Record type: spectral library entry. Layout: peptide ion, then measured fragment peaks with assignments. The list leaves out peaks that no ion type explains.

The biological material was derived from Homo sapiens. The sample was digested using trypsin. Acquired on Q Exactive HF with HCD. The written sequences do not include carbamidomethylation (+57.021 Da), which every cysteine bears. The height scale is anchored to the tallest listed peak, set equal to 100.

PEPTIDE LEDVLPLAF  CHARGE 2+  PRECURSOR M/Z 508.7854
* 166.086 | 100 y1
* 120.081 | 81 imm F
* 237.123 | 30 y2
* 211.144 | 26 int(LP)
* 358.161 | 24 b3
* 183.149 | 20 int(LP-CO)
* 282.181 | 17 int(PLA)
* 457.228 | 17 b4
* 570.313 | 16 b5
* 667.367 | 10 b6
* 243.133 | 10 b2
* 429.236 | 9 a4
* 344.143 | 8 int(EDV)
* 215.139 | 8 a2
* 447.258 | 6 y4
* 542.317 | 5 a5
* 245.076 | 4 int(ED)
* 185.128 | 4 int(LA)
* 328.186 | 4 int(DVL)
* 326.133 | 3 int(EDV-H2O)
Match confidence: 99%

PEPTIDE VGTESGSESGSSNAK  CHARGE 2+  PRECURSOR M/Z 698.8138
* 1010.439 | 100 y11
* 923.406 | 60 y10
* 650.310 | 42 y7
* 157.097 | 36 b2
* 779.354 | 31 y8
* 258.145 | 25 b3
* 866.381 | 25 y9
* 1139.468 | 23 y12
* 563.279 | 21 y6
* 231.098 | 21 int(TE)
* 689.808 | 20 p-H2O++
* 240.134 | 20 b3-H2O
* 203.103 | 20 int(TE-CO)
* 611.761 | 19 y13-H2O++
* 213.087 | 17 int(TE-H2O)
* 369.175 | 17 b4-H2O
* 147.113 | 17 y1
* 159.077 | 17 int(GT)
* 129.103 | 16 a2
* 1297.544 | 16 y14
* 992.426 | 16 y11-H2O
* 419.228 | 15 y4
* 199.071 | 12 int(ES-H2O)
* 218.150 | 11 y2
* 456.211 | 10 b5-H2O
* 332.192 | 10 y3
* 361.135 | 9 int(ESGS)
* 102.055 | 9 imm E
* 217.082 | 8 int(ES)
* 761.343 | 8 y8-H2O
Match confidence: 99%